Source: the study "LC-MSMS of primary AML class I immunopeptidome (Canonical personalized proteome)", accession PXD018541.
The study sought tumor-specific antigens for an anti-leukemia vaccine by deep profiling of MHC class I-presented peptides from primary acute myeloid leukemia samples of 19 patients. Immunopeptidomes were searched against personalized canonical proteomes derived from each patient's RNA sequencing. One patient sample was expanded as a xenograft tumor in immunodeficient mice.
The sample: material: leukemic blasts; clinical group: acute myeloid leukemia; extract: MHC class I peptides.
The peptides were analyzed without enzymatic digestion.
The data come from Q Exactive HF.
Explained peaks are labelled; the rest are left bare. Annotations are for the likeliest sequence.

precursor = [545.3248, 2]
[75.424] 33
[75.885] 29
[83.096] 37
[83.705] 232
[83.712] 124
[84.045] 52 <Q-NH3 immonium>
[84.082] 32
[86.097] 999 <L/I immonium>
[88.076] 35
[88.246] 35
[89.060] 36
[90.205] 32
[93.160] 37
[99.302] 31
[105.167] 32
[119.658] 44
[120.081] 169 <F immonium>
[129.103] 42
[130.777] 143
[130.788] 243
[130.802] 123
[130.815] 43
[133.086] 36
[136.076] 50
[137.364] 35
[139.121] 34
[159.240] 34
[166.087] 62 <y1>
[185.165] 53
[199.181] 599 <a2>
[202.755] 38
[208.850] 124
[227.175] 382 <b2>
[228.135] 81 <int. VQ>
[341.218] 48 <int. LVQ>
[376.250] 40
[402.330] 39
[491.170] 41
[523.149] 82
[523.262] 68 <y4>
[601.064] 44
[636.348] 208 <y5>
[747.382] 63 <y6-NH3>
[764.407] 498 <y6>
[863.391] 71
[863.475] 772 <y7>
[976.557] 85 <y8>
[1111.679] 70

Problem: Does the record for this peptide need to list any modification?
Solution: The answer is no.

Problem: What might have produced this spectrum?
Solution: ILVQIRSNF
Confidence in the match: very strong

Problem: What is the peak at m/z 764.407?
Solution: The m/z 764.407 peak is y6, meaning the last 6 residues (QIRSNF), charge 1+.

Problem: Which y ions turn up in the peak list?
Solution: y1, y4, y5, y6, y7 and y8.

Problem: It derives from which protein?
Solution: Nck-associated protein 1-like (NCKAP1L, P55160), residues 877 to 885.

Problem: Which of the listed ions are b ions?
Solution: b2.